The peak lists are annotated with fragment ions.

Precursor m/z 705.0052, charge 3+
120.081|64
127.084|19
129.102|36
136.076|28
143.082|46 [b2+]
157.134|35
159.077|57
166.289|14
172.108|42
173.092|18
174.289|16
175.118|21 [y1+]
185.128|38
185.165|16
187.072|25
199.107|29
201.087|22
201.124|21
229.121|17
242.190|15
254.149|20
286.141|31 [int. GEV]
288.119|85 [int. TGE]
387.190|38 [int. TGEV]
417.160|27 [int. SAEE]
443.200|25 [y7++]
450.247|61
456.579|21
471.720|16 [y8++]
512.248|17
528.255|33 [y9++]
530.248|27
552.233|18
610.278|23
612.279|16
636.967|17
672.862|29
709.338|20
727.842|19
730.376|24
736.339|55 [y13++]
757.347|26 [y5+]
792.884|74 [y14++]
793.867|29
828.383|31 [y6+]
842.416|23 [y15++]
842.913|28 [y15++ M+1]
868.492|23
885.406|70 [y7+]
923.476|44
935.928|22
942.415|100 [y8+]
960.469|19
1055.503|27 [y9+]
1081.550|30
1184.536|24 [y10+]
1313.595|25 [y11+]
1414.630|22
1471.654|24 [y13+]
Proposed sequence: AATGEVISAEELGGAEVH(+57.02)C(+57.02)R (prob. 0.45); or AATGEVISAEELGGAE(+57.02)VHC(+57.02)R (prob. 0.25); or something else (prob. 0.30)
Positional isomers that this scan does not fully resolve.

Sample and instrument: Species in the dataset: Legionella pneumophila subsp. pneumophila and Legionella pneumophila subsp. pneumophila str. Philadelphia 1. Proteins were cut into peptides with trypsin. Instrument | Orbitrap Exploris 240.